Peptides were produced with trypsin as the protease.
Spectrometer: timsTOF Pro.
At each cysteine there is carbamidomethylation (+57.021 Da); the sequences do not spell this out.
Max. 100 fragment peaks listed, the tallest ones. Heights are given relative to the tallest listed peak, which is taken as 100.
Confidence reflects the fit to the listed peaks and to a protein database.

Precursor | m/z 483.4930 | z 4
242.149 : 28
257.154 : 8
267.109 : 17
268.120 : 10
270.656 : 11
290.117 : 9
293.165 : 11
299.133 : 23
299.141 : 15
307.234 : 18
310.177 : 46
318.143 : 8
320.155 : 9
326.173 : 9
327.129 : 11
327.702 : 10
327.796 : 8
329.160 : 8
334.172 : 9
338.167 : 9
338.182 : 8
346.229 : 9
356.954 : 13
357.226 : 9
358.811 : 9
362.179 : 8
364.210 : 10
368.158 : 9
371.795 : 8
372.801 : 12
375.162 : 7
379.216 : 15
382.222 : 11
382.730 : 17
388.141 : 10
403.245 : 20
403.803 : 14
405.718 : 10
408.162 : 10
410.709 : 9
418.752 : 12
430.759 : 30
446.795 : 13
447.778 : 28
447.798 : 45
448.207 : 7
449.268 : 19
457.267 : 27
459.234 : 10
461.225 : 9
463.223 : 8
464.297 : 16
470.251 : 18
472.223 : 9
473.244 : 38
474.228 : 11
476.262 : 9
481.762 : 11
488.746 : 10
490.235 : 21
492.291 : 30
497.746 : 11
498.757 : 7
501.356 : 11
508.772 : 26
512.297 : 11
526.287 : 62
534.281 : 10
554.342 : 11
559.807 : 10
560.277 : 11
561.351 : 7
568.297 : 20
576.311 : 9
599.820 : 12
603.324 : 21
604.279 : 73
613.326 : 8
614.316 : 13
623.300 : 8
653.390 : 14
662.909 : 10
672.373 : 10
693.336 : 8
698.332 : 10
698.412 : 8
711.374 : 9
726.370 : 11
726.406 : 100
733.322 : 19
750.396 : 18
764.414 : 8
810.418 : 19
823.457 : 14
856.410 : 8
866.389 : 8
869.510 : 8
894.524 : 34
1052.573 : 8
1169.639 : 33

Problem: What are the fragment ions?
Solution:
ion	m/z
y2	310.18
y3	473.24
y4	604.28
y5	733.32
y10^3	448.21
b2	242.15
b4	492.29
b6	726.41
b7	823.46
b9^2	526.29
b10^2	599.82
a4	464.30
a6	698.41
internal PVE	326.17
internal FEM	408.16
internal QLHP	476.26

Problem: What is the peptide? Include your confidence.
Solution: LQLHPHPVEFEMYYK
Conf.: 0.99
Other possibilities: none

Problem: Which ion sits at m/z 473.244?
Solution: The peak at m/z 473.244 is the ion y3, which here means the last 3 residues (YYK), charge 1+.

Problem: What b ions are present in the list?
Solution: b2, b4, b6, b7, b9 and b10.